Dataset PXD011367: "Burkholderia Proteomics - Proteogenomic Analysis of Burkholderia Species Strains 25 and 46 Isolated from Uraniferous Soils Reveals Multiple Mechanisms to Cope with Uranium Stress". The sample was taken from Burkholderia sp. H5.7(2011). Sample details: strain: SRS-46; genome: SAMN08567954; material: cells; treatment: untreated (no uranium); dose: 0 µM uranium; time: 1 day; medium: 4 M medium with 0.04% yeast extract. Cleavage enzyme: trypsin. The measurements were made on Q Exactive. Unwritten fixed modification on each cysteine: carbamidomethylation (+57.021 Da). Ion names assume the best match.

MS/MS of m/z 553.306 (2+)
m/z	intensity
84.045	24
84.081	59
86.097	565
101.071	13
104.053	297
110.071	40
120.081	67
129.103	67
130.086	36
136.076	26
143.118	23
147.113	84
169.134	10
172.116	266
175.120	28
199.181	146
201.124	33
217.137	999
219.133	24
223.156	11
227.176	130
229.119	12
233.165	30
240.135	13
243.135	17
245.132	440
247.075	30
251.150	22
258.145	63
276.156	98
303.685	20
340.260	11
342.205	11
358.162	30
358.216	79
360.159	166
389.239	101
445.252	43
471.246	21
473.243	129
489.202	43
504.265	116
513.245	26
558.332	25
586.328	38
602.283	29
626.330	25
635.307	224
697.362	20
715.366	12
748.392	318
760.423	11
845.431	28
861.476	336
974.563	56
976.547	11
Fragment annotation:
147.113,y1 +K
276.156,y2 +E
389.239,y3 +I
504.265,y4 +D
635.307,y5 +M
748.392,y6 +L
861.476,y7 +I
974.563,y8 +L
245.132,b2 +ML
358.216,b3 +I
129.103,y1-H2O
130.086,y1-NH3
258.145,y2-H2O
217.137,a2
199.181,internal LI-CO
201.124,internal DI-CO
227.176,internal LI
229.119,internal DI
243.135,internal IE
247.075,internal MD
340.260,internal LIL
358.162,internal DIE
360.159,internal LMD
473.243,internal ILMD
489.202,internal MDIE
84.045,imm(E-H2O)
84.081,imm(K-NH3)
86.097,imm(L/I)
104.053,imm(M)
Best candidate: MLILMDIEK
Confidence: firm, 99%
Elemental formula: C49H88N10O14S2; Calculated mass: 1104.5923 Da; Explained intensity: 84%; Bond coverage: 8 of 8; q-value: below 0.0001; Measured neutral mass: 1104.597 Da